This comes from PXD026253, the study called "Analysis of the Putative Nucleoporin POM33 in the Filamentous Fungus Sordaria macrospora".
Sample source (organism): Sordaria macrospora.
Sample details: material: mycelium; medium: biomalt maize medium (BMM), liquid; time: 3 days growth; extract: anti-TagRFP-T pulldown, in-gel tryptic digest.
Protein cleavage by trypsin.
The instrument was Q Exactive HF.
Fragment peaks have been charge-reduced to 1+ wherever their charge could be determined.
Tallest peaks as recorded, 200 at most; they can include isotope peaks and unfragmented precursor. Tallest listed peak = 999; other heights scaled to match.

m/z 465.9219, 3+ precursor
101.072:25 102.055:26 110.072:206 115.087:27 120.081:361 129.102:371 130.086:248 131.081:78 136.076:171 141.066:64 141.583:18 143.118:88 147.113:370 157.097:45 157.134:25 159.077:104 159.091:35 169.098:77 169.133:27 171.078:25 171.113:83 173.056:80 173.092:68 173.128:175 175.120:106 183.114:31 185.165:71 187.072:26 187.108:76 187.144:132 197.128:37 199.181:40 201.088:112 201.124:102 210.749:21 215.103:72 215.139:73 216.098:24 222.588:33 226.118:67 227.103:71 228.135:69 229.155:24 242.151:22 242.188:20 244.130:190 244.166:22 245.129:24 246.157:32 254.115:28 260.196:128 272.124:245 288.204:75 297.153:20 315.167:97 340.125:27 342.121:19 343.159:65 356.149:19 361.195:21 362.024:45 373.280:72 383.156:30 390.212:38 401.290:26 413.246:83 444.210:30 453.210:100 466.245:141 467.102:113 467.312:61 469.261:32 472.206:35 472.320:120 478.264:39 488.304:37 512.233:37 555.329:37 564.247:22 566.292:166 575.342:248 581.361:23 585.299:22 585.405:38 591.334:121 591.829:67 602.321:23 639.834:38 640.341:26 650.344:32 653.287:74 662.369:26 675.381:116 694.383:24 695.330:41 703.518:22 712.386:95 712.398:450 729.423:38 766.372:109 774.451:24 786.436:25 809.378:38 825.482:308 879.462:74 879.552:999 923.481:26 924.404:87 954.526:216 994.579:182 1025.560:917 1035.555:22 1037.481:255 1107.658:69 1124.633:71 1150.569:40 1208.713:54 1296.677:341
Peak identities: y1 147.113 | y2 260.196 | y3 373.280 | y3^2+ 187.144 | y4 488.304 | y5 575.342 | y6 712.398 | y7 825.482 | y7^2+ 413.246 | y8 954.526 | y9 1025.560 | y10 1124.633 | y11^2+ 591.334 | y12 1296.677 | b2 215.103 | b3 272.124 | b10^2+ 512.233 | y1-H2O 129.102 | y1-NH3 130.086 | y2-H2O 242.188 | y6-H2O 694.383 | y12-H2O^2+ 639.834 | b3-H2O 254.115 | a2 187.108 | a3 244.130 | internal-VA-CO 143.118 | internal-GV 157.097 | internal-VA 171.113 | internal-N[+0.9840]G 173.056 | internal-AE-CO 173.092 | internal-AE 201.088 | internal-GVA 228.135 | internal-HSD 340.125 | internal-N[+0.9840]GVA 343.159 | internal-LHSD 453.210 | immonium E 102.055 | immonium H 110.072 | y12-H2O^2+ iso1 640.341
Leading candidate: VN[+0.9840]GVAELHSDLIK
Assignment confidence: secure, 99%
Other possibilities: none close
Mods: deamidation on N2
Theoretical neutral mass: 1394.7405 Da
Source protein: Alpha-1,4 glucan phosphorylase (SMACR_09126, A0A8S8ZGG3)
Position in protein: 502-514
Order not shown by the fragments: none